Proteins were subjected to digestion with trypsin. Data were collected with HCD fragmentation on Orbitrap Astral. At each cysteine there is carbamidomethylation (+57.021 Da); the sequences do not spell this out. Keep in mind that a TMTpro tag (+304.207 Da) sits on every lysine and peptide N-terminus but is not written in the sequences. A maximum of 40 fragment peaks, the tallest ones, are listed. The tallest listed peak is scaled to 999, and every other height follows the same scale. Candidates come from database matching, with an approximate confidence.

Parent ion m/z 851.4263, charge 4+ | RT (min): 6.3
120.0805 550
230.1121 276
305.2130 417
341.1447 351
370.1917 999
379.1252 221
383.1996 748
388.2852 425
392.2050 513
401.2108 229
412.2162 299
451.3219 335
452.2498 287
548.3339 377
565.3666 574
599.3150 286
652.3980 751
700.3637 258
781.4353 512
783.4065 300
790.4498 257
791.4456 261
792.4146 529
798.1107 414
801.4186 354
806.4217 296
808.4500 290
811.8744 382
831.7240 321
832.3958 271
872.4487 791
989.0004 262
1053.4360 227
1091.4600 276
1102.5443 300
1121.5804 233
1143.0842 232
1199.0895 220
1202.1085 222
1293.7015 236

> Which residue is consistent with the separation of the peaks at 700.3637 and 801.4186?
A difference of 101.0549 is observed; it matches threonine (T), residue mass 101.0477.

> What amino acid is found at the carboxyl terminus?
Residue: lysine (K).

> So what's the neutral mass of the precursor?
The calculation (m/z − 1.00728) × 4 returns 3401.676 Da.

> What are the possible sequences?
1. M[Oxidation]FTTAPDQVDKEDEDFQESNK - almost certain

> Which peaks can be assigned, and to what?
120.0805 = immonium F, 305.2130 = cleaved tag, 341.1447 = PDQ internal, 451.3219 = y1, 452.2498 = b1, 548.3339 = y2-NH3, 565.3666 = y2, 599.3150 = b2, 652.3980 = y3, 700.3637 = b3, 781.4353 = y4, 783.4065 = b4-H2O, 801.4186 = b4, 806.4217 = KEDE internal, 808.4500 = b5-CH4SO, 872.4487 = b5, 989.0004 = y11²⁺

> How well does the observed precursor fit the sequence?
The calculated value is m/z 851.4261, and the resulting error is +0.2 ppm.